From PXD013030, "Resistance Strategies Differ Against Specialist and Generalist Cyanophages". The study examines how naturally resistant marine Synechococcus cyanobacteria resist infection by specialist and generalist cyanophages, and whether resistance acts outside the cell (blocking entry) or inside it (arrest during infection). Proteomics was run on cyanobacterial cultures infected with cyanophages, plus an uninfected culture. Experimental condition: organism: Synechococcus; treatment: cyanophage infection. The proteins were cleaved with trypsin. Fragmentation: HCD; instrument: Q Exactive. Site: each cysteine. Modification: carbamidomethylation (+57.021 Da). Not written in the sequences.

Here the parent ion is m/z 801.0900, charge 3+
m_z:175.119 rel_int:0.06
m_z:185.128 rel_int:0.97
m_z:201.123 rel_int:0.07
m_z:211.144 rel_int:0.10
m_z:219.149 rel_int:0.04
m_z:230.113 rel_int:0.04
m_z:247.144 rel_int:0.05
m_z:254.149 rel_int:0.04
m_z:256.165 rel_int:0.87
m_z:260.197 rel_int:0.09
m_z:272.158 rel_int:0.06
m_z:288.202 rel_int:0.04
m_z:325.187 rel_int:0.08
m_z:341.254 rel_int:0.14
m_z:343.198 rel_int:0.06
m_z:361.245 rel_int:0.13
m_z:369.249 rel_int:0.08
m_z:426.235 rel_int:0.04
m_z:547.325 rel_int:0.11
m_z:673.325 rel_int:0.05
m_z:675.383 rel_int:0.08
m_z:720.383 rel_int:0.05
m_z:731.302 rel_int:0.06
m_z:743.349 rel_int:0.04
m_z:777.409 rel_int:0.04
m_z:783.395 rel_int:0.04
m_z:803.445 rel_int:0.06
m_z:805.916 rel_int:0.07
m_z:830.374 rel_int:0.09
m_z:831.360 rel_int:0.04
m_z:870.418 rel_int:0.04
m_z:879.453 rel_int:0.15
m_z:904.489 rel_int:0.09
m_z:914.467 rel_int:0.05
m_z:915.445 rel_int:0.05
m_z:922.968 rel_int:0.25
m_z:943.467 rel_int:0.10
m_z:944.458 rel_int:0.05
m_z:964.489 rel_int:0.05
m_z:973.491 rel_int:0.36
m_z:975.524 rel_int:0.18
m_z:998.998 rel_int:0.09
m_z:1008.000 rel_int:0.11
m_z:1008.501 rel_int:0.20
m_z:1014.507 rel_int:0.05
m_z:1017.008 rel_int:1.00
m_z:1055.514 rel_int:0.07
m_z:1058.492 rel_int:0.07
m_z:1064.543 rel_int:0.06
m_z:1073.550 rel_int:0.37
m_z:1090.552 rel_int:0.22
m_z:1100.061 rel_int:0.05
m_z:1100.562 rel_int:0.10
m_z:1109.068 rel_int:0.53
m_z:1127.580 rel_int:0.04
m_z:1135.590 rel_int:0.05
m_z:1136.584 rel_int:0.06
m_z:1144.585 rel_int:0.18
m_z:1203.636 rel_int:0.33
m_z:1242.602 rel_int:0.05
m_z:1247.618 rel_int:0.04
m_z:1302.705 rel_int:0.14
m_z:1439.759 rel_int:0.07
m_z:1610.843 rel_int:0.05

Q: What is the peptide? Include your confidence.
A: LAALSTSFGNHVLDATQQWTLK
Estimated probability: 99%
Close rivals: -

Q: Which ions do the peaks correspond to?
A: y2+ (260.197) | y3+ (361.245) | y4+ (547.325) | y5+ (675.383) | y6+ (803.445) | y7+ (904.489) | y8+ (975.524) | y9+ (1090.552) | y10+ (1203.636) | y11+ (1302.705) | y12+ (1439.759) | y12++ (720.383) | y13++ (777.409) | y14++ (805.916) | y15++ (879.453) | y16++ (922.968) | y17++ (973.491) | y18++ (1017.008) | y19++ (1073.550) | y20++ (1109.068) | y21++ (1144.585) | b2+ (185.128) | b3+ (256.165) | b4+ (369.249) | y17-H2O++ (964.489) | y18-H2O++ (1008.000) | y18-NH3++ (1008.501) | y19-H2O++ (1064.543) | y20-H2O++ (1100.061) | y20-NH3++ (1100.562) | y21-H2O++ (1135.590) | a4+ (341.254) | int. LS (201.123) | int. TQ (230.113) | int. ALS-H2O (254.149) | int. ALS (272.158) | int. AALS (343.198)